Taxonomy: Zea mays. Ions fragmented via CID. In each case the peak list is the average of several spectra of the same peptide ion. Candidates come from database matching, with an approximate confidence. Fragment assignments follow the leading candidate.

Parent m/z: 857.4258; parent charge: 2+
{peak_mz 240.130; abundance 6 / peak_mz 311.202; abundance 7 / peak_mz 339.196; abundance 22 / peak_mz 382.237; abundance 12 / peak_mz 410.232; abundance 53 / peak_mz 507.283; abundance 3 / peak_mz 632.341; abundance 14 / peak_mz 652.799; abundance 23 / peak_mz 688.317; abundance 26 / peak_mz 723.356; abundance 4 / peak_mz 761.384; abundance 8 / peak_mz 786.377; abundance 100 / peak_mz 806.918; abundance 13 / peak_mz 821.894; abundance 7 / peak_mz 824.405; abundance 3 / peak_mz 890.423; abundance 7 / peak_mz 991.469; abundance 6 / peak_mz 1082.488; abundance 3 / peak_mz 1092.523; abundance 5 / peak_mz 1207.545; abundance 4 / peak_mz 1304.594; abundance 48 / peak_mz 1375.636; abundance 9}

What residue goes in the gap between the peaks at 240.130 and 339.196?
With a residue mass of 99.068, valine (V) matches the gap of 99.066.

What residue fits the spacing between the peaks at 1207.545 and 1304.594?
The interval measures 97.049 and matches proline (P), residue mass 97.053.

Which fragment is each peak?
632.341 y6+
761.384 y7+
890.423 y8+
991.469 y9+
1092.523 y10+
1207.545 y11+
1304.594 y12+
652.799 y12++
1375.636 y13+
688.317 y13++
786.377 y15++
821.894 y16++
240.130 b3+
339.196 b4+
410.232 b5+
507.283 b6+
723.356 b8+
824.405 b9+
1082.488 b11+
311.202 a4+
382.237 a5+

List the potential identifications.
{"AAPVAPDTTEEPFAAAR": "very high, 99%"}

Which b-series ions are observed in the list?
b3, b4, b5, b6, b8, b9 and b11.

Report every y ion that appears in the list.
y6, y7, y8, y9, y10, y11, y12, y13, y15 and y16.